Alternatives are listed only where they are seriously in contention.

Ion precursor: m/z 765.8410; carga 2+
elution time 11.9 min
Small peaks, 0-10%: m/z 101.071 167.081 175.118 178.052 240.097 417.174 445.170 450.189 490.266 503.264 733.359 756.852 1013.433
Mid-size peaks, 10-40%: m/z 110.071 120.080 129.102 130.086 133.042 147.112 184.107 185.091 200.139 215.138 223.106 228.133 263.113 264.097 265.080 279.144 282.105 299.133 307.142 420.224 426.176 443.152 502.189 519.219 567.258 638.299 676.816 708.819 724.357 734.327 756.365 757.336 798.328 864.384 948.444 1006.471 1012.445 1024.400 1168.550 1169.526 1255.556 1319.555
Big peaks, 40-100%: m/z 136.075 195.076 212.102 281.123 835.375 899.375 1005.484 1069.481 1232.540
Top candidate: NPSYGLTC(cam)AM(ox)LC(cam)K
Probability correct: 0.99
Alternative assignments: none in contention
Theoretical neutral mass: 1529.6677 Da
Precursor mass error: -0.1 ppm
Matched intensity: 70%
From protein: Poly [ADP-ribose] polymerase (DDB_G0289141, Q54HY5)
Residues: 1293-1305
Precursor neutral mass: 1529.667 Da
Residues the ladder does not order: none
Ions assigned: y1 147.112, y2 307.142, y3 420.224, y4 567.258, y5 638.299, y6 798.328, y7 899.375, y7^2+ 450.189, y9 1069.481, y10 1232.540, y12^2+ 708.819, b2 212.102, b3 299.133, b5 519.219, y1-18 129.102, y1-17 130.086, y4-64 503.264, y6-64 734.327, y7-64 835.375, y9-64 1005.484, y10-64 1168.550, y12-64^2+ 676.816, b2-17 195.076, b3-18 281.123, b3-17 282.105, b4-17 445.170, b5-17 502.189, a2 184.107, internal PS-18 167.081, internal PS 185.091, internal LT 215.138, imm(C(cam)) 133.042, imm(Y) 136.075

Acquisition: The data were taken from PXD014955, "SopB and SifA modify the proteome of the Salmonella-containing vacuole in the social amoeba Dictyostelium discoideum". The study's record names Dictyostelium discoideum and Salmonella enterica subsp. enterica serovar Typhimurium str. 14028S. Recorded for this sample: fraction: gel slice 1. Digestion enzyme: trypsin. The instrument was Q Exactive, and the fragmentation method was HCD.